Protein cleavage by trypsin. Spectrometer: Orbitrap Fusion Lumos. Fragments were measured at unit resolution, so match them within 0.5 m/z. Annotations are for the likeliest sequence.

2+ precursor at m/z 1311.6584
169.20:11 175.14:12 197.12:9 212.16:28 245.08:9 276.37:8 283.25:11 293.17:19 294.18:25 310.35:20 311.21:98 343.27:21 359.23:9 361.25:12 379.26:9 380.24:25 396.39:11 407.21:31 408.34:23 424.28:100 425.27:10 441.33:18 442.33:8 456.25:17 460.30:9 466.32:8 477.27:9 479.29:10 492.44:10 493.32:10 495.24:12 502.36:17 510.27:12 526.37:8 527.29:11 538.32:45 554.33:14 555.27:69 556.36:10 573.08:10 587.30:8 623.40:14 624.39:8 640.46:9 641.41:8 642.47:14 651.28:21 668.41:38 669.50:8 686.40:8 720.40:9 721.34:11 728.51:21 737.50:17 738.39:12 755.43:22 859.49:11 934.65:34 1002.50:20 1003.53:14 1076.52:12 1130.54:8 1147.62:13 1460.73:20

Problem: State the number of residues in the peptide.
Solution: A total of 25 residues.

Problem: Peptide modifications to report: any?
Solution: Yes, record carbamidomethylation on C18.

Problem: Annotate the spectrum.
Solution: 175.14 = y1; 276.37 = y2; 502.36 = y4; 728.51 = y6; 859.49 = y7; 1076.52 = y9; 1147.62 = y10; 1460.73 = y13; 934.65 = y18²⁺; 212.16 = b2; 311.21 = b3; 424.28 = b4; 555.27 = b5; 668.41 = b6; 755.43 = b7; 1002.50 = y8-NH3; 1130.54 = y10-NH3; 293.17 = b3-H2O; 294.18 = b3-NH3; 407.21 = b4-NH3; 538.32 = b5-NH3; 737.50 = b7-H2O; 283.25 = a3; 527.29 = a5; 640.46 = a6; 425.27 = b4 13C; 556.36 = b5 13C; 669.50 = b6 13C; 1003.53 = y8-NH3 13C

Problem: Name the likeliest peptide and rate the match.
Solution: NPVLMLSPGPGVPSEAGC(+57.02)MPELLTR (prob. 99%)